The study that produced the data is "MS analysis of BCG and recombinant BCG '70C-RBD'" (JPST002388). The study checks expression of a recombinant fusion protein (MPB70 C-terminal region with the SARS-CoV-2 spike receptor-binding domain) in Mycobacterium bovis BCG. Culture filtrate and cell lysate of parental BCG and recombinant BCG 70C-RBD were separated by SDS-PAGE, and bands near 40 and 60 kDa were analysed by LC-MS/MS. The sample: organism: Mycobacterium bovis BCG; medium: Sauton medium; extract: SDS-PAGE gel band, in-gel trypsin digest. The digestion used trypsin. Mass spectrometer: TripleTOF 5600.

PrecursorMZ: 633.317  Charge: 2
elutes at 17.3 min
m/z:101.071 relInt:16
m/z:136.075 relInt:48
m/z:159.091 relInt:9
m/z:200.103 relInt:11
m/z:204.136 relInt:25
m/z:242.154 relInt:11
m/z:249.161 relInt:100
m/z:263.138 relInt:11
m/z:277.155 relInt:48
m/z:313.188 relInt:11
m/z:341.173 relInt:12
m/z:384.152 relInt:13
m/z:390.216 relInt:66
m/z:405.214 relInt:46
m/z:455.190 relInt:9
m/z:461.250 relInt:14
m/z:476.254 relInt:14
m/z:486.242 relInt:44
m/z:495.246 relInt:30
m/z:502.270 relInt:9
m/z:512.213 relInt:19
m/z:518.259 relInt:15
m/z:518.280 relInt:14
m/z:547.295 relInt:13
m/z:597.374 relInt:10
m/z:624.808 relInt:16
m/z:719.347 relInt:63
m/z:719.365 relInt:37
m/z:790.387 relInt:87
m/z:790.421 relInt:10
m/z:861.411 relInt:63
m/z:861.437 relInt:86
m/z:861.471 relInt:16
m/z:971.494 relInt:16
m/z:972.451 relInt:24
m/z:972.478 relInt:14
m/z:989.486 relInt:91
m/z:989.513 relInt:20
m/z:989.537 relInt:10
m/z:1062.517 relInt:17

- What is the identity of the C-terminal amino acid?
  Lysine, symbol K.

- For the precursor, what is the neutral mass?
  Evaluating 2 × (m/z − 1.00728) gives 1264.619 Da.

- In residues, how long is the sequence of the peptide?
  Its length is 12 residues.

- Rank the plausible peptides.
  YLQAASNGAWGK (99%)

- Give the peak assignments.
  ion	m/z
a2	249.161
y10	989.486
y8	790.387
y3	390.216
y9	861.411
y7	719.347
b2	277.155
imm. Y	136.075
b3	405.214
y10-H2O²⁺	486.242
y10²⁺	495.246
y2	204.136
y10-NH3	972.451
b10	1062.517
imm. Q	101.071
parent-NH3²⁺	624.808
y5	518.280
y4	461.250
b4	476.254
b5	547.295
int(QA)	200.103
int(LQA)	313.188
imm. W	159.091

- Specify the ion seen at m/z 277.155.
  It is b2 at m/z 277.155: the first 2 residues (YL), charge 1+.

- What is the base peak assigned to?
  m/z 249.161 represents a2, namely the first 2 residues (YL), charge 1+, minus CO.

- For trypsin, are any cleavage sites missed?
  No site was missed.

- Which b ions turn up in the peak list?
  b2, b3, b4, b5 and b10.